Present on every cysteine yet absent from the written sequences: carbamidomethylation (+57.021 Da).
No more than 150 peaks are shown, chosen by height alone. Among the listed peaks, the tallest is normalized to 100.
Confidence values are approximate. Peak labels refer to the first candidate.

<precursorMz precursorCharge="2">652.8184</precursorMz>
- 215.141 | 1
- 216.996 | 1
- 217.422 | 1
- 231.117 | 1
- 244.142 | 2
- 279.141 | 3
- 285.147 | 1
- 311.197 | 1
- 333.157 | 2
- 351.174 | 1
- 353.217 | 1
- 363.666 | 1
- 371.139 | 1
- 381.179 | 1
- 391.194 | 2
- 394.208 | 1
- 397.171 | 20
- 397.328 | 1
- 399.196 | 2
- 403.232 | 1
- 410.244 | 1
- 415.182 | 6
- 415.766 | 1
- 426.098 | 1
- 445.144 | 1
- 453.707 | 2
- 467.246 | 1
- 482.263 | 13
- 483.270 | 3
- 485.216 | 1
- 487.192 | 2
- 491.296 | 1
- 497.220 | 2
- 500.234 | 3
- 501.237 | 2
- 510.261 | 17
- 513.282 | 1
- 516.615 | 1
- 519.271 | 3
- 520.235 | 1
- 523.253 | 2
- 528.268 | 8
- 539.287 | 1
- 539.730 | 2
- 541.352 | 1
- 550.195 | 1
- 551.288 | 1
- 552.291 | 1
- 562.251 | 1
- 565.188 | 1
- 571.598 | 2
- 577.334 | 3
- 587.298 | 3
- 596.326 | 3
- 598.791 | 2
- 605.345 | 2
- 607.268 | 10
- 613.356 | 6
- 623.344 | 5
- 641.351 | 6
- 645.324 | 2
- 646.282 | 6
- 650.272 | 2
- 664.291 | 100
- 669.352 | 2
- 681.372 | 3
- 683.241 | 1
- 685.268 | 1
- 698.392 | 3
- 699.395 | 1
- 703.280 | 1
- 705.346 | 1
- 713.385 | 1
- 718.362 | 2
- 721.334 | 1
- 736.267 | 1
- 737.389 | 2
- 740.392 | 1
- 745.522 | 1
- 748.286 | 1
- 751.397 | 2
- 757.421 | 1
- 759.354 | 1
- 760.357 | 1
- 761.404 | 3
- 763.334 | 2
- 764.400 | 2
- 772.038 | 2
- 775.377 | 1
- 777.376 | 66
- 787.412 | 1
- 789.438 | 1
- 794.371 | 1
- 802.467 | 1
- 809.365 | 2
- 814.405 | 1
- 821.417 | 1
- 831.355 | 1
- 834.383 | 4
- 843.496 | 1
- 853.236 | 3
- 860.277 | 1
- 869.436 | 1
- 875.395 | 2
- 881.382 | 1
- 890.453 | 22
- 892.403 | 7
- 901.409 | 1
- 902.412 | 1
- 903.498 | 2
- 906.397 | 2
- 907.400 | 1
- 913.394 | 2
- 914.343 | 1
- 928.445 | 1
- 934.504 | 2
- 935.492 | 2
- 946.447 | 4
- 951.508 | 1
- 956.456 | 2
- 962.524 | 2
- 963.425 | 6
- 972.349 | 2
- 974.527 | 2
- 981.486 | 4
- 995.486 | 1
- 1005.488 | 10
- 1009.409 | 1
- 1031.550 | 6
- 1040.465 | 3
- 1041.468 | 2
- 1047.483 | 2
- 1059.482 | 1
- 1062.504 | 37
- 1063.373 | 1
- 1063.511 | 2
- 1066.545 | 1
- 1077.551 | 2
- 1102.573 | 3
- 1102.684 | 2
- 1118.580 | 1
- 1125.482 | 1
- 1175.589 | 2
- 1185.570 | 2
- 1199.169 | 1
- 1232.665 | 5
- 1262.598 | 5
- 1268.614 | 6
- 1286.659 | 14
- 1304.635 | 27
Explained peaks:
391.194 y3 +ESR
520.235 y4 +E
607.268 y5 +S
664.291 y6 +G
777.376 y7 +L
890.453 y8 +L
1005.488 y9 +D
1062.504 y10 +G
1175.589 y11 +I
415.182 b4
528.268 b5 +L
641.351 b6 +L
244.142 y2-H2O
646.282 y6-H2O
759.354 y7-H2O
397.171 b4-H2O
510.261 b5-H2O
623.344 b6-H2O
215.141 a2
613.356 a6
1304.635 precursor
760.357 y7-H2O M+1
1063.511 y10 M+1
Potential peptides:
  EIGDLLGSEESR - 99%
Elemental formula: C53H89N15O23
Theoretical neutral mass: 1303.6256 Da
Precursor error: -2.5 ppm
Matched intensity: 58%
Neutral mass: 1303.622 Da

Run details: The sample comes from Phytophthora nicotianae. Experimental condition: material: zoospore cell body membrane fraction; time: zoospore stage; medium: V8 liquid medium, then 2% water agar for 7 days, zoospores released in water; extract: membrane-enriched (Mem-PER), SDS-PAGE gel band in-gel tryptic digest. Protease used: trypsin. MS instrument: timsTOF Pro.